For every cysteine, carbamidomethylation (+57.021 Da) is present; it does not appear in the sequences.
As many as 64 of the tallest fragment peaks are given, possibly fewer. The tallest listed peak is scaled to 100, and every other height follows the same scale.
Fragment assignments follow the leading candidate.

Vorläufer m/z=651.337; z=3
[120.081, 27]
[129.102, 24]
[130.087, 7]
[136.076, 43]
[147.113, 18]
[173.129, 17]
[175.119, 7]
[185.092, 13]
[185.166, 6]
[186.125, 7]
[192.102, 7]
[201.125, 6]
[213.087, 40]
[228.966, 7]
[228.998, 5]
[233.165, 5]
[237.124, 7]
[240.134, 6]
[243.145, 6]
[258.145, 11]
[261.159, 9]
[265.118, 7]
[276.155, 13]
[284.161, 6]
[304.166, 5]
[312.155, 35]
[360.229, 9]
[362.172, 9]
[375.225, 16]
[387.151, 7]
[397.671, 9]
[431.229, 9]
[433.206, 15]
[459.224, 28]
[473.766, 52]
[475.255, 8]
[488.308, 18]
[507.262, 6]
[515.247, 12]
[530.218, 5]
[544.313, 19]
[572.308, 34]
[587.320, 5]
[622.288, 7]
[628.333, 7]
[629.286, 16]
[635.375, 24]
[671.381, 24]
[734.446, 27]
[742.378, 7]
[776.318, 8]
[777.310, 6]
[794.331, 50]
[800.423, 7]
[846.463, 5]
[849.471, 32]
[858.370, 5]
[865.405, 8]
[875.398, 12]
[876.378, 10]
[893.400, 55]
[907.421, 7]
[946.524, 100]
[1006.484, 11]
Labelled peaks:
- 946.524: y8
- 893.400: b8
- 473.766: y8^2
- 794.331: b7
- 136.076: immonium Y
- 213.087: internal PD
- 312.155: internal PDV
- 572.308: internal PDVFL
- 849.471: y7
- 459.224: internal PDVF
- 120.081: immonium F
- 734.446: y6
- 671.381: internal PDVFLV
- 129.102: y1-H2O
- 635.375: y5
- 488.308: y4
- 147.113: y1
- 375.225: y3
- 185.092: internal PD-CO
- 276.155: y2
- 875.398: b8-H2O
- 1006.484: b9
- 258.145: y2-H2O
- 876.378: b8-NH3
- 360.229: internal VFL
- 397.671: b7^2
- 362.172: internal DVF
- 261.159: internal FL
- 776.318: b7-H2O
- 865.405: a8
- 475.255: internal DVFL
- 130.087: y1-NH3
- 265.118: b2
- 387.151: internal DGDV
- 622.288: b5
- 237.124: a2
- 507.262: b4
- 243.145: internal NK
- 777.310: b7-NH3
- 233.165: internal FL-CO
Sequence: YTNKDGDVLPDVFLVEK (confidence 99%)
Molecular formula: C89H138N20O29
Calculated monoisotopic mass: 1950.9939 Da
Precursor neutral mass: 1950.989 Da

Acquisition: The sample was digested using trypsin. MS/MS on Orbitrap Exploris 480, fragmentation by HCD.